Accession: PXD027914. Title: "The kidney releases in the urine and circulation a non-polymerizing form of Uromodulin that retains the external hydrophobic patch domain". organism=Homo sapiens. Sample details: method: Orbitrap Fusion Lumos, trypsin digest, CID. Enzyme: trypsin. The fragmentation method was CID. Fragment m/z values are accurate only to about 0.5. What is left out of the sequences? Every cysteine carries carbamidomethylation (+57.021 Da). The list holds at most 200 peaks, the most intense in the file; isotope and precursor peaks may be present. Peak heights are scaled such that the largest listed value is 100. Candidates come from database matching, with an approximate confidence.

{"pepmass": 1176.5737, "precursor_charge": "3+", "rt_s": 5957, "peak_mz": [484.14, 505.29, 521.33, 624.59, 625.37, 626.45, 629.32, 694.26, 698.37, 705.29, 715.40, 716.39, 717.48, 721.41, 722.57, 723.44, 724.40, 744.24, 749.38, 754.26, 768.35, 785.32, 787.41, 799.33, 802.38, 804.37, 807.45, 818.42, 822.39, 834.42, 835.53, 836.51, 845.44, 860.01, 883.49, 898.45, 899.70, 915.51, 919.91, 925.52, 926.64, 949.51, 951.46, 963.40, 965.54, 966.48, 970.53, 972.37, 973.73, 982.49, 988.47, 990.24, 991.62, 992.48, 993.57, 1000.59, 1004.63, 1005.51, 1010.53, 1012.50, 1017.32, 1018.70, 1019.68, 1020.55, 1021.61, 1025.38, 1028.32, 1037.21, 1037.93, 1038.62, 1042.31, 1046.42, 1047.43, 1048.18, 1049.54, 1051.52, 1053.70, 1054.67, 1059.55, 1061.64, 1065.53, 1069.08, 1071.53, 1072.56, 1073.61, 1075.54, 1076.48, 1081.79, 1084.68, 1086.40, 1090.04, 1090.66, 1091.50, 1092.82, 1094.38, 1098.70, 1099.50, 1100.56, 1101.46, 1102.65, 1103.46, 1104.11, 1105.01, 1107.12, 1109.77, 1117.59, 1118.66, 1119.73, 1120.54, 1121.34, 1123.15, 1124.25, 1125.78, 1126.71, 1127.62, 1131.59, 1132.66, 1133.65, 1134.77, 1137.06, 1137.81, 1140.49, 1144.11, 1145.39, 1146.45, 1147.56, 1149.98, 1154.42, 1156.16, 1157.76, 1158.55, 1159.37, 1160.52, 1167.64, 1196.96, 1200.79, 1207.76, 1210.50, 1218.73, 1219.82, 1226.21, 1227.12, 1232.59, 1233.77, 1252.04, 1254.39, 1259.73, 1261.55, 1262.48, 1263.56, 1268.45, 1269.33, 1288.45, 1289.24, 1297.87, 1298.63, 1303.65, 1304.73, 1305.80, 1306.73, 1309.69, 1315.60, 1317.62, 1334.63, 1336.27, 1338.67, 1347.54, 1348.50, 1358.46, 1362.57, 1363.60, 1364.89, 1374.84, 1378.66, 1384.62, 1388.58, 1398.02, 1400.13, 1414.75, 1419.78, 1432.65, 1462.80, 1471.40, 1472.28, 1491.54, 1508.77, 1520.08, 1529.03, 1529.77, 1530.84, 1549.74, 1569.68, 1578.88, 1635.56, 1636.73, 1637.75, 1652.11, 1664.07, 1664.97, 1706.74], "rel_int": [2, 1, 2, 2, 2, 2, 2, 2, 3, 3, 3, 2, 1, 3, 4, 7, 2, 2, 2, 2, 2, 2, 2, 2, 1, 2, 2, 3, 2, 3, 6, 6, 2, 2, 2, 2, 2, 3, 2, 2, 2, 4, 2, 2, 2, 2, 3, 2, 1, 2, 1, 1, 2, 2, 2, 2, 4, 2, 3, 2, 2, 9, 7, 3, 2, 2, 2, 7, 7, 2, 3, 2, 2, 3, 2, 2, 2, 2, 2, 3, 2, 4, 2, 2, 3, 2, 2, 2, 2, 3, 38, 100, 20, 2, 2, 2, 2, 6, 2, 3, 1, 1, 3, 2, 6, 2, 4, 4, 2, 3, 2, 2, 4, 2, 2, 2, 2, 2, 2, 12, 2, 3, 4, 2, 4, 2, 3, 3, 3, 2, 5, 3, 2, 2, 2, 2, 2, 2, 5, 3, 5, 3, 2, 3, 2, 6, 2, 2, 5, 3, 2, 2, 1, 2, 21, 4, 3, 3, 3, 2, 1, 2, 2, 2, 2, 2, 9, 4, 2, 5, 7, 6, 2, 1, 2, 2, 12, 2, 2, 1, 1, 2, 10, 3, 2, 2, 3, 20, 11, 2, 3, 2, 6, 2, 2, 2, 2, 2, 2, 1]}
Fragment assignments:
* 723.44 = y6
* 724.40 = y6 13C
* 834.42 = b8
* 1018.70 = y9
* 1019.68 = y9 13C
* 1090.66 = y30+++
* 1297.87 = y24++
* 1347.54 = y25++
* 1398.02 = y26++
* 1471.40 = y27++
* 1529.03 = y28++
Putative peptide: SLGNVN(+0.98)FTVSAEAVESQELCGSEVPVVPEHGRK isolated at M+1 (confidence 75%); SLGNVN(+0.98)FTVSAEAVESQ(+0.98)ELCGSEVPVVPEHGRK (confidence 10%)
The 1 Da shift has two readings: isotope or deamidation.
Organism: Bos taurus
Neutral mass: 3526.699 Da (M+1 peak)